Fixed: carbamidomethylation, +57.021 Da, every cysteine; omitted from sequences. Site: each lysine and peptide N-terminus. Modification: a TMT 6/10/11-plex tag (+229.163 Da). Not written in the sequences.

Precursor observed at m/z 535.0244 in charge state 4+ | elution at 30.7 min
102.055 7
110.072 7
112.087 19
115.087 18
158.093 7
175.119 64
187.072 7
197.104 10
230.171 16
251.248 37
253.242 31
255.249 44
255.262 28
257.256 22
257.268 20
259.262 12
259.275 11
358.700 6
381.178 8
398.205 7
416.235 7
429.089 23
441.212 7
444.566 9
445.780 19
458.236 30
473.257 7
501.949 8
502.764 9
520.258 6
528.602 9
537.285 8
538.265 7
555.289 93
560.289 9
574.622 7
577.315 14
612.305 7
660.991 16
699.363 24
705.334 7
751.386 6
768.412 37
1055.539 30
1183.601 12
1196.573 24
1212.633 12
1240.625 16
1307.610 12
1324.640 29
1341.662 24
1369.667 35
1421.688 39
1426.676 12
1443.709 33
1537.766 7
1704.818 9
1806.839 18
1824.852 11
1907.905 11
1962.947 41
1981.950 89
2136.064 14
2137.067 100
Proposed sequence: GEGSRPQGGQGEGRPPADR [99%]
Calculated mass: 2136.0623 Da
Precursor mass error: +2.9 ppm
Bond coverage: 14 of 18
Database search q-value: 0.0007
Protein: SERPINE1 mRNA binding protein 1a (A0A3Q2FRG1)
Taxon: Cyprinodon variegatus
Neutral mass: 2136.068 Da
Specificity: one end was not made by the enzyme
Order taken from the database: G1-E2, P16-D18
Marked peaks:
- y1+, 175.119
- y4+, 458.236
- y5+, 555.289
- y7+, 768.412
- y12+, 1196.573
- y13+, 1324.640
- y14+, 1421.688
- y17+++, 574.622
- b2+, 416.235
- b3+, 473.257
- b4+, 560.289
- b5++, 358.700
- b9+, 1055.539
- b10+, 1183.601
- b11+, 1240.625
- b12+, 1369.667
- b13+, 1426.676
- b18+, 1962.947
- y1-NH3+, 158.093
- y4-NH3+, 441.212
- y5-H2O+, 537.285
- y5-NH3+, 538.265
- y7-NH3+, 751.386
- y13-NH3+, 1307.610
- y17-NH3+, 1704.818
- b5-NH3+, 699.363
- b11-NH3++, 612.305
- b13-NH3++, 705.334
- a11+, 1212.633
- precursor+, 2137.067
- internal EG, 187.072
- internal PPAD, 381.178
- immonium E, 102.055
- immonium R-NH3, 112.087
- tag ion, 230.171

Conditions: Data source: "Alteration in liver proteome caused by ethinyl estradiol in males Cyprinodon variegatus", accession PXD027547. Sample: Cyprinodon variegatus. Conditions of this sample: run type: fraction series; material: liver; sex: male; TMT mix: 5 ethinyl estradiol 100 ng/L pools and 5 solvent control (DMSO) pools; time: 7 days exposure. Digestion protease: trypsin. Instrument: LTQ Orbitrap Elite.